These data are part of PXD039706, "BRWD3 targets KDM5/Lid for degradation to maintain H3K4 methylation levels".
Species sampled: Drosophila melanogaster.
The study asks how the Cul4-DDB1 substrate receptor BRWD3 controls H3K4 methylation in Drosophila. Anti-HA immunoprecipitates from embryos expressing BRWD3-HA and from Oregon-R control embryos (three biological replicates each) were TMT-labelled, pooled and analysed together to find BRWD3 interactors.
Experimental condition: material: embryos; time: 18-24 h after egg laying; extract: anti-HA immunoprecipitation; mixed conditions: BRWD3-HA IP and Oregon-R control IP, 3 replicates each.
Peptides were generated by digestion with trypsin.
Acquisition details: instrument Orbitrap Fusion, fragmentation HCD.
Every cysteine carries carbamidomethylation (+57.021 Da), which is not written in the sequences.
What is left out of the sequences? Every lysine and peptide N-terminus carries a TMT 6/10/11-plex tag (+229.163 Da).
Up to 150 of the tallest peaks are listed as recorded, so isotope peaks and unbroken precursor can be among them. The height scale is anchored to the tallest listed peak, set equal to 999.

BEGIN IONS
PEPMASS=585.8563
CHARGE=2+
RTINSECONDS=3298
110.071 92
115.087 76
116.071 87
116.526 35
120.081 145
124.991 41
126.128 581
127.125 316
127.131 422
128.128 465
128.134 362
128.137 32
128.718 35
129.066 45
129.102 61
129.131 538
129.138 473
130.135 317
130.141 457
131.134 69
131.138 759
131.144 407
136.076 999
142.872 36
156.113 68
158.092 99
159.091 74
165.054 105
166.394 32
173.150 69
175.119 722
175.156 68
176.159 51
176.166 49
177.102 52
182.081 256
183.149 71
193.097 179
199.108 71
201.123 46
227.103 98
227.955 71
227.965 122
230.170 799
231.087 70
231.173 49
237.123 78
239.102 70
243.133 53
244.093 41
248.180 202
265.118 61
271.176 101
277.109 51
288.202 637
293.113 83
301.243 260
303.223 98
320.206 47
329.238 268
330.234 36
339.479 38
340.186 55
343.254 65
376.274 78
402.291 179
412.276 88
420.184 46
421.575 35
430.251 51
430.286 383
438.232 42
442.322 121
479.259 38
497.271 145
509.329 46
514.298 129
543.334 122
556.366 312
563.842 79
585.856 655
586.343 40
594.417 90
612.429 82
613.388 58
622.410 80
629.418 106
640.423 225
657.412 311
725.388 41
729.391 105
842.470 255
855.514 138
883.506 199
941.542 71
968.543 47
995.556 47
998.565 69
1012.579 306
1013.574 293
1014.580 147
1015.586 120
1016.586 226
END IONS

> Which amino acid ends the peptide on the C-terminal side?
R, arginine.

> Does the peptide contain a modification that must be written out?
Nope.

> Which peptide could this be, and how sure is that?
VLNTPELR, probability 0.99

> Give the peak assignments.
tag reporter 126.128; tag reporter 127.125; tag reporter 127.131; tag reporter 128.128; tag reporter 128.134; tag reporter 128.137; tag reporter 129.131; tag reporter 129.138; tag reporter 130.135; tag reporter 130.141; tag reporter 131.134; tag reporter 131.138; tag reporter 131.144; y1-NH3 158.092; y1 175.119; tag ion 230.170; tag ion+i 231.173; y2-NH3 271.176; y2 288.202; a1 301.243; b1 329.238; int(PEL) 340.186; b2 442.322; y4-NH3 497.271; y4 514.298; b3 556.366; prec²⁺ 585.856; a4 629.418; b4 657.412; y6 729.391; y7 842.470; a6 855.514; b6 883.506

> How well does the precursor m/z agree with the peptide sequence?
The deviation from the calculated m/z of 585.8558 is +0.8 ppm.

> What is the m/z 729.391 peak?
The peak at m/z 729.391 is the ion y6, which here means the last 6 residues (NTPELR), charge 1+.

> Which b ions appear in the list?
b1, b2, b3, b4 and b6.

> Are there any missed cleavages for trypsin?
No.